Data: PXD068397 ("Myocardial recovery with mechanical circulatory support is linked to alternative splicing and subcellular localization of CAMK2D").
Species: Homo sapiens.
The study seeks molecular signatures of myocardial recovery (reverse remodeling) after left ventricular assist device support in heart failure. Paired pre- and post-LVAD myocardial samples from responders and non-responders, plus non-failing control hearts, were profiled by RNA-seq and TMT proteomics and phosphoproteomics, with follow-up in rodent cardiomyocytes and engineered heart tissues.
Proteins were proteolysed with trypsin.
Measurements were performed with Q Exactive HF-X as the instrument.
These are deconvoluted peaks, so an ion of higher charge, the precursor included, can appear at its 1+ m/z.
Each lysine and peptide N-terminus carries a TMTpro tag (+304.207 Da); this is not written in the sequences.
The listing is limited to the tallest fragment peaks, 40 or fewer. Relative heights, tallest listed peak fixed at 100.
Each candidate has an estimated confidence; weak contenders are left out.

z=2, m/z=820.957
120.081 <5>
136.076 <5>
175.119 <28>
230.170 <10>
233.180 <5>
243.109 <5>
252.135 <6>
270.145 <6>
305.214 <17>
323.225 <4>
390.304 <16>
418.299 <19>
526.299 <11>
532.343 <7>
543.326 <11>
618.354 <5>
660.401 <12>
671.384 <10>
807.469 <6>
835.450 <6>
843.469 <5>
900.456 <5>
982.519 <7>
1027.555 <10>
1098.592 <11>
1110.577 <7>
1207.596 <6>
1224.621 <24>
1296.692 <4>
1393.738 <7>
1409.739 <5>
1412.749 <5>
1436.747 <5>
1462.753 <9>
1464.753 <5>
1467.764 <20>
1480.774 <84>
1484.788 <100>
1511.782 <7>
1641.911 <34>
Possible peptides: {"INQFYGAPTAVR": "99%"}
PTMs: only the fixed ones
Molecular formula: C69[13C]7H118N18[15N]2O20
Monoisotopic mass: 1639.9007 Da
Bond coverage: 9 of 11
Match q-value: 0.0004
Protein: Acetyl-coenzyme A synthetase 2-like, mitochondrial (ACSS1, Q9NUB1)
Residues: 381-392
Taxon: Homo sapiens
Neutral mass: 1639.899 Da
Residues whose order the peaks leave open: P8-T9, A10-V11
Peak identities:
120.081 <5> Imm-F
136.076 <5> Imm-Y
175.119 <28> y1+
230.170 <10> ?
233.180 <5> ?
243.109 <5> ?
252.135 <6> internal APT-H2O
270.145 <6> internal APT
305.214 <17> whole tag
323.225 <4> ?
390.304 <16> a1+
418.299 <19> b1+
526.299 <11> y5-NH3+
532.343 <7> b2+
543.326 <11> y5+
618.354 <5> ?
660.401 <12> b3+
671.384 <10> y7+
807.469 <6> b4+
835.450 <6> ?
843.469 <5> ?
900.456 <5> ?
982.519 <7> ?
1027.555 <10> b6+
1098.592 <11> b7+
1110.577 <7> ?
1207.596 <6> ?
1224.621 <24> ?
1296.692 <4> b9+
1393.738 <7> ?
1409.739 <5> ?
1412.749 <5> ?
1436.747 <5> ?
1462.753 <9> ?
1464.753 <5> ?
1467.764 <20> ?
1480.774 <84> ?
1484.788 <100> ?
1511.782 <7> ?
1641.911 <34> ?